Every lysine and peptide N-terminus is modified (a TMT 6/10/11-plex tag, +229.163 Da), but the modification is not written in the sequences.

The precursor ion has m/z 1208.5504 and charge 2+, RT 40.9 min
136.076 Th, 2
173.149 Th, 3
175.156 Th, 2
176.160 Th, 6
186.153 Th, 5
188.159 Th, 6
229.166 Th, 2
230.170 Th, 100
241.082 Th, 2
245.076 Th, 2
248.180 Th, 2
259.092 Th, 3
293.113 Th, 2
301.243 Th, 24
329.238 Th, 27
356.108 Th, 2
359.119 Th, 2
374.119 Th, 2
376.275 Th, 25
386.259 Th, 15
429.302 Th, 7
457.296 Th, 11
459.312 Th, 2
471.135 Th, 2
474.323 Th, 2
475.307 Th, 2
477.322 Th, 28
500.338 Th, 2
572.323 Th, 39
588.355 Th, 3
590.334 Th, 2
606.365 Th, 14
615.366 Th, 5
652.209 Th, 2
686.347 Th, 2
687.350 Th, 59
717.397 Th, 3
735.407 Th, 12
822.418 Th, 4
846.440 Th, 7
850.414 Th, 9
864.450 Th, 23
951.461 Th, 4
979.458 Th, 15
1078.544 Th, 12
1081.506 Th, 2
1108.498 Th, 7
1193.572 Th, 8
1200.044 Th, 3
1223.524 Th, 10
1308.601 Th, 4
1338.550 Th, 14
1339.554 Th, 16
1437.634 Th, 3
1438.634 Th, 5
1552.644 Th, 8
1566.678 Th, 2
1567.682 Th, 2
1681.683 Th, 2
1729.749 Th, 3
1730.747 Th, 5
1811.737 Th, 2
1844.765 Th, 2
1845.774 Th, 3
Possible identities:
- VGADDYEEDDVDEEETK: 99%
Chemical formula: C95[13C]8H156N20[15N]2O44
Calculated monoisotopic mass: 2415.0855 Da
Precursor error: +0.3 ppm
Residues whose order the peaks leave open: V11-D12
Annotated peaks: y1 +K (376.275), y2 +T (477.322), y3 +E (606.365), y4 +E (735.407), y5 +E (864.450), y7 +VD (1078.544), y8 +D (1193.572), y9 +D (1308.601), y11 +EE (1566.678), y12 +Y (1729.749), y13 +D (1844.765), b1 +V (329.238), b2 +G (386.259), b3 +A (457.296), b4 +D (572.323), b5 +D (687.350), b6 +Y (850.414), b7 +E (979.458), b8 +E (1108.498), b9 +D (1223.524), b10 +D (1338.550), b12 +VD (1552.644), b13 +E (1681.683), y2-H2O (459.312), y3-H2O (588.355), y4-H2O (717.397), y5-H2O (846.440), a1 (301.243), a3 (429.302), a6 (822.418), a7 (951.461), precursor-NH3++ (1200.044), internal EE-H2O (241.082), internal ED (245.076), internal EE (259.092), internal YE (293.113), internal EED-H2O (356.108), internal GADD (359.119), internal EED (374.119), Y immonium (136.076), whole tag (230.170), b10 isotope (1339.554), y11 isotope (1567.682), y12 isotope (1730.747), y13 isotope (1845.774)

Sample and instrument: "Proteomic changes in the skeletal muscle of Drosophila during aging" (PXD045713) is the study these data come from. The sample under study is from Drosophila melanogaster. The sample: run type: fraction series; strain: w1118; material: thorax (skeletal muscle), male; mixed conditions: age 1 week and 8 weeks; fraction: 10. Proteolytic enzyme: trypsin. How were the spectra acquired? On Orbitrap Fusion, using HCD.